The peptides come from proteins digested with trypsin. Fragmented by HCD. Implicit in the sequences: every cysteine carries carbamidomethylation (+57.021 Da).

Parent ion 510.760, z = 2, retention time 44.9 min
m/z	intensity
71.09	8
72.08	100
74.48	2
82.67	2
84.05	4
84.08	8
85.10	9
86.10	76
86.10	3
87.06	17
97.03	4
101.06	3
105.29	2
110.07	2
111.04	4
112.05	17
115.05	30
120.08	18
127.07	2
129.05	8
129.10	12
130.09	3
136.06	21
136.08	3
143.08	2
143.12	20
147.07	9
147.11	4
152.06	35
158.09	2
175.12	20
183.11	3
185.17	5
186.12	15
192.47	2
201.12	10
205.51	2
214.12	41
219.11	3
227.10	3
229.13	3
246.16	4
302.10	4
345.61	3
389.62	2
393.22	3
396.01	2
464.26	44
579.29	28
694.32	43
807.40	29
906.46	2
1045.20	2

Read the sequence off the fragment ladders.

Precursor neutral mass is 1019.505 Da (m/z 510.760, charge state 2+).

Series: y; read from: C-terminus; start: water plus a proton (19.018):
y1 175.12: +156.10 = R
y2 246.16: +71.04 = A
y3 393.22: +147.06 = F
y4 464.26: +71.04 = A
y5 579.29: +115.03 = D
y6 694.32: +115.03 = D
y7 807.40: +113.08 = L/I
y8 906.46: +99.06 = V
Intact peptide (MH+) less the final y ion: 114.05 = maybe N, or G + G

The b series is read from the N-terminus and starts from a proton (1.007):
b? 115.05: +114.04 = maybe N, or G + G
b? 214.12: +99.07 = V

That gives [gap 114.04]VLDDAFAR; these steps do not settle the rest. Any L could be I.

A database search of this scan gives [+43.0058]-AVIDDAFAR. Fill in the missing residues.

The gap of 114.04 is [+43.0058]-A, calculated 114.043.
Whole peptide: calculated 1019.504 Da, measured 1019.505.

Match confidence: 99%
Identified fragments: {"72.08": "imm(V)", "86.10": "imm(L/I)", "87.06": "a1+", "115.05": "b1+", "120.08": "imm(F)", "158.09": "y1-NH3+", "175.12": "y1+", "186.12": "a2+", "214.12": "b2+", "219.11": "int(AF)", "229.13": "y2-NH3+", "246.16": "y2+", "302.10": "int(DDA)", "393.22": "y3+", "464.26": "y4+", "579.29": "y5+", "694.32": "y6+", "807.40": "y7+", "906.46": "y8+"}